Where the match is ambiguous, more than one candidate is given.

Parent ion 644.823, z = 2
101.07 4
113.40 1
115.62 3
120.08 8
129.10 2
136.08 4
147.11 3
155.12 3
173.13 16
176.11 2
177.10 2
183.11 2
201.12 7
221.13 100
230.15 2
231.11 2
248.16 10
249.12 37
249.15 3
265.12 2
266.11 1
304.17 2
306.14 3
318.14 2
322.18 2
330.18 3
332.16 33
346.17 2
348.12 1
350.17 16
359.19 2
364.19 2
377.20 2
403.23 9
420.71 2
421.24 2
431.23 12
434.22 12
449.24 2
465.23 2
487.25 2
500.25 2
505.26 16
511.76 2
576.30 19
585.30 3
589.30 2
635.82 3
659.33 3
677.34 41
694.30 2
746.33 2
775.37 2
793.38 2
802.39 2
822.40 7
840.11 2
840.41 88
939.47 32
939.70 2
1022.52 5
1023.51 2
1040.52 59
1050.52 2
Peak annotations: {"147.11": "y1+", "248.16": "y2+", "377.20": "y3+", "434.22": "y4+", "505.26": "y5+", "576.30": "y6+", "677.34": "y7+", "840.41": "y8+", "420.71": "y8++", "939.47": "y9+", "1040.52": "y10+", "249.12": "b2+", "350.17": "b3+", "449.24": "b4+", "129.10": "y1-H2O+", "230.15": "y2-H2O+", "359.19": "y3-H2O+", "487.25": "y5-H2O+", "659.33": "y7-H2O+", "822.40": "y8-H2O+", "1022.52": "y10-H2O+", "1023.51": "y10-NH3+", "511.76": "y10-H2O++", "585.30": "y11-H2O++", "231.11": "b2-H2O+", "332.16": "b3-H2O+", "431.23": "b4-H2O+", "221.13": "a2+", "322.18": "a3+", "421.24": "a4+", "635.82": "precursor-H2O++", "173.13": "internal-TV-CO", "183.11": "internal-TV-H2O", "201.12": "internal-TV", "265.12": "internal-YT", "364.19": "internal-TVY", "120.08": "immonium F", "136.08": "immonium Y"}
Assignment: TFTVYTAAGETK
Confidence: high, 99%
Calculated monoisotopic mass: 1287.6347 Da; Matched intensity: 90%; Bond coverage: 10 of 11; Organism: Eubacterium maltosivorans; Neutral mass: 1287.631 Da

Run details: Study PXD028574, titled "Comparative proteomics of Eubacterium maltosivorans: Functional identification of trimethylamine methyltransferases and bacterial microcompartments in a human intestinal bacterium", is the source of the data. Species: Eubacterium maltosivorans. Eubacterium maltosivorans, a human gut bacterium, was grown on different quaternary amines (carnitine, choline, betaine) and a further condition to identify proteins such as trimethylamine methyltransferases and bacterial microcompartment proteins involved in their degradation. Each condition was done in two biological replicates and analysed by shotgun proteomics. The sample: material: cells; medium: basal medium with 2.5 g/L peptone and 2.5 g/L yeast extract; treatment: betaine; dose: 20 mM; time: late exponential phase. Protease: trypsin. Acquisition: HCD on Orbitrap Exploris 480.